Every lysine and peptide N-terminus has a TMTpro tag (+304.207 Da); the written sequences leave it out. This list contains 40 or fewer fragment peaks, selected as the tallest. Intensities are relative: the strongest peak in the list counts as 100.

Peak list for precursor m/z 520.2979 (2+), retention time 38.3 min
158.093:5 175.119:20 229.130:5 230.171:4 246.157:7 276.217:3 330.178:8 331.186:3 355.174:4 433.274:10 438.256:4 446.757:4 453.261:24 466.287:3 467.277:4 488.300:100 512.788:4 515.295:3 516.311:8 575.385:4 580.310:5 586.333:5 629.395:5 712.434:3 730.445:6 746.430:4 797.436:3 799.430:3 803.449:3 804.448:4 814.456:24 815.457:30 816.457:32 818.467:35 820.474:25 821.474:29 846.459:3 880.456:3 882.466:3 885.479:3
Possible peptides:
1. GAM(ox)LTAR (0.90)
Modifications: oxidation on M3
Elemental formula: C37[13C]7H79N11[15N]2O13S
Calculated monoisotopic mass: 1038.5817 Da
Error: -0.4 ppm
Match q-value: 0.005
From protein: Intercellular adhesion molecule 5 (Icam5, Q60625)
Precursor neutral mass: 1038.581 Da
Order taken from the database: G1-A2, L4-T5
Matched peaks: 158.093 = y1-NH3 | 175.119 = y1 | 229.130 = y2-NH3 | 246.157 = y2 | 330.178 = y3-NH3 | 433.274 = b2 | 488.300 = parent-CH4SO++ | 516.311 = b3-CH4SO | 580.310 = b3 | 629.395 = b4-CH4SO | 730.445 = b5-CH4SO

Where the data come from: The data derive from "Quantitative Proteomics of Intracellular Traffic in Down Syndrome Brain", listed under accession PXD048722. Organism(s): Mus musculus. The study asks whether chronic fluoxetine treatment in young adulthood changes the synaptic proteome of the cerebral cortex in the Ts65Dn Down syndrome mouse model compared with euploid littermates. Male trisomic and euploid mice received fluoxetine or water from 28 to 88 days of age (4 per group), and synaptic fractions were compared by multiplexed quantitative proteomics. Cortex synaptic (Triton-insoluble) fraction; urea/thiourea extraction, barocycler trypsin digestion, TMTpro 16plex labelling, high-pH reversed-phase fractionation with concatenation; nanoLC C18 on Orbitrap Eclipse with FAIMS (CV -45/-60/-75), HCD MS2. Recorded for this sample: strain: Ts65Dn x B6C3F1 offspring; material: cerebral cortex synaptic fraction; extract: Triton-insoluble synaptic fraction. Digest: trypsin.